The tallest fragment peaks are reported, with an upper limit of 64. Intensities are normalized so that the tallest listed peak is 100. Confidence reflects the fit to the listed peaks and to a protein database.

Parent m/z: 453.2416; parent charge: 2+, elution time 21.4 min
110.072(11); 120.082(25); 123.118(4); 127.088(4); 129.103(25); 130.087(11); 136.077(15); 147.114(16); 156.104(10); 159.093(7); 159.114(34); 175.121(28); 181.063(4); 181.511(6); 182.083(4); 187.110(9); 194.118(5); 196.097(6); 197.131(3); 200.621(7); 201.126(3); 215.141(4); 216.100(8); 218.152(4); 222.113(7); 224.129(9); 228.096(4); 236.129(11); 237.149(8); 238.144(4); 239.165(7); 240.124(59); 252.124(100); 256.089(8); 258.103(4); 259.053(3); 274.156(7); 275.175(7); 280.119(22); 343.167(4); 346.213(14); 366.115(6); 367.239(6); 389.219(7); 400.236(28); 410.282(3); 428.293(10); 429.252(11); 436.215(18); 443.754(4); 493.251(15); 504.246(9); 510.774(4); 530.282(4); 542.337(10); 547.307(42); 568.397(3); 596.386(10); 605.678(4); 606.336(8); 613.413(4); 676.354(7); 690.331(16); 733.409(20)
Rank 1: EGLIM[Oxidation]AGAK 0.90
Theoretical neutral mass: 904.4688 Da
Mass error: -0.2 ppm
Bonds covered: 6 of 8
Order not shown by the fragments: E1-L3
Ions assigned:
129.103  y1-H2O
130.087  y1-NH3
147.114  y1
201.126  y2-NH3
218.152  y2
275.175  y3
346.213  y4
429.252  y5-CH4SO
493.251  y5
542.337  y6-CH4SO
606.336  y6

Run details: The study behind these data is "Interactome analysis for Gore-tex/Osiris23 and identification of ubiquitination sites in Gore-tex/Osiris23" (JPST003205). organism=Drosophila melanogaster. Recorded for this sample: strain: Schneider 2 (S2) cells; material: cultured cells; medium: Sf-900II serum-free medium. Proteins were subjected to digestion with trypsin.